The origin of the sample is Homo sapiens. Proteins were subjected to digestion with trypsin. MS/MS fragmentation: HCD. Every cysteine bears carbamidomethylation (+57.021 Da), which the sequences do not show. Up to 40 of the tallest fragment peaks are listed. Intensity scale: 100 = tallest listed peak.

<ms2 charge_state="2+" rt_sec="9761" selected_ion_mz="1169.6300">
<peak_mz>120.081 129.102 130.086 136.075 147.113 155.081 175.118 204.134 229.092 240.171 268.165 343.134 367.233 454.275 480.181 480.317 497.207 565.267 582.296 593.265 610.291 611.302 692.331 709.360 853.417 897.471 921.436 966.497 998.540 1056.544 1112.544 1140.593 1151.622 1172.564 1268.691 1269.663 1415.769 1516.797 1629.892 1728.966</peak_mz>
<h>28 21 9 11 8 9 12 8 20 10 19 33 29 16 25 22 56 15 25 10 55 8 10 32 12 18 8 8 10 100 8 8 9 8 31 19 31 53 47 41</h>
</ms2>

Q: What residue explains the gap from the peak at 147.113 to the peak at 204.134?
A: For a gap of 57.021, the match is glycine (G), with residue mass 57.021.

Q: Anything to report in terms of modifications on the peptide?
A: Yes, it is modified: carbamylation on the N-terminus.

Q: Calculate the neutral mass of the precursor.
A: 2337.245 Da = 2 × (m/z − 1.00728).

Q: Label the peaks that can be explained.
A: y1 +K at 147.11; y2 +G at 204.13; y4 +HL at 454.28; y9 at 1056.54; y11 +VL at 1268.69; y12 +F at 1415.77; y13 +T at 1516.80; y14 +L at 1629.89; y15 +V at 1728.97; b2 +[+43.0058]-AN at 229.09; b3 +N at 343.13; b5 +PG at 497.21; b6 +I at 610.29; b7 +V at 709.36; y1-18 at 129.10; y1-17 at 130.09; b5-17 at 480.18; b6-17 at 593.27; b7-17 at 692.33; b11-18 at 1151.62; a6 at 582.30; internal PG at 155.08; internal PGI at 268.17; internal PGIV at 367.23; internal PGIVL at 480.32; F immonium at 120.08

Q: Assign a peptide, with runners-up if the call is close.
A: [+43.0058]-ANNPGIVLTFVLPTEQFHLGK
P(correct): 99%
Lower-ranked matches: none in contention

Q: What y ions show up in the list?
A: y1, y2, y4, y9, y11, y12, y13, y14 and y15.